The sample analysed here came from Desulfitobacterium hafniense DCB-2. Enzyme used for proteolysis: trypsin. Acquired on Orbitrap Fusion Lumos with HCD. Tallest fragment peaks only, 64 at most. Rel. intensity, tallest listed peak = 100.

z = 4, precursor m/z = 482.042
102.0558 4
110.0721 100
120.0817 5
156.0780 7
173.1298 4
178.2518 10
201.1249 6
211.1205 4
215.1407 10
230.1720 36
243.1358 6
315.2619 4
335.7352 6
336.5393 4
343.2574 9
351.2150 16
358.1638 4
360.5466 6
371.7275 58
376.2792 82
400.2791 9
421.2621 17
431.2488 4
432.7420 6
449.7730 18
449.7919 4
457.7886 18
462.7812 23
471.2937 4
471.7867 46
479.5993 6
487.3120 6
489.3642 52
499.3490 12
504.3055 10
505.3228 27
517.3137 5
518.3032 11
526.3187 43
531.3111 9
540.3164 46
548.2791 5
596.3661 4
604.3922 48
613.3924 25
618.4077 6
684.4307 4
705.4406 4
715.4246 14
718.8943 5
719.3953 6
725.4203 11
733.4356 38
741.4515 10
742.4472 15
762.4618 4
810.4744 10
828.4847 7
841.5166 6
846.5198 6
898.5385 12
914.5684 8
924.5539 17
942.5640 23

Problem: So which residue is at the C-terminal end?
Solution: It is lysine (K).

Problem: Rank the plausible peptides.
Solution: (+229.16)-LRQDVTHLEDLK(+229.16) 0.99

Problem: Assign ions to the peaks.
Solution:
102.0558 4 imm(E)
110.0721 100 imm(H)
120.0817 5 none
156.0780 7 none
173.1298 4 int VT-CO
178.2518 10 none
201.1249 6 int VT
211.1205 4 none
215.1407 10 int LE-CO
230.1720 36 intact tag
243.1358 6 int LE
315.2619 4 a1
335.7352 6 none
336.5393 4 none
343.2574 9 b1
351.2150 16 none
358.1638 4 int LED
360.5466 6 b7+++
371.7275 58 b4++
376.2792 82 y1
400.2791 9 none
421.2621 17 b5++
431.2488 4 none
432.7420 6 none
449.7730 18 none
449.7919 4 none
457.7886 18 none
462.7812 23 b6-H2O++
471.2937 4 none
471.7867 46 b6++
479.5993 6 b10+++
487.3120 6 none
489.3642 52 y2
499.3490 12 none
504.3055 10 none
505.3228 27 none
517.3137 5 none
518.3032 11 none
526.3187 43 none
531.3111 9 b7-H2O++
540.3164 46 b7++
548.2791 5 none
596.3661 4 none
604.3922 48 y3
613.3924 25 none
618.4077 6 none
684.4307 4 none
705.4406 4 none
715.4246 14 y4-H2O
718.8943 5 b10++
719.3953 6 b10++ isotope
725.4203 11 b4-NH3
733.4356 38 y4
741.4515 10 none
742.4472 15 b4
762.4618 4 none
810.4744 10 none
828.4847 7 none
841.5166 6 b5
846.5198 6 y5
898.5385 12 none
914.5684 8 a6
924.5539 17 b6-H2O
942.5640 23 b6

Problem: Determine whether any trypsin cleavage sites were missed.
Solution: Count: 1. Location: after R2.

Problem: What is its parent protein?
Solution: RNA binding S1 domain protein (Dhaf_1388, B8G2C6), residues 629 to 640.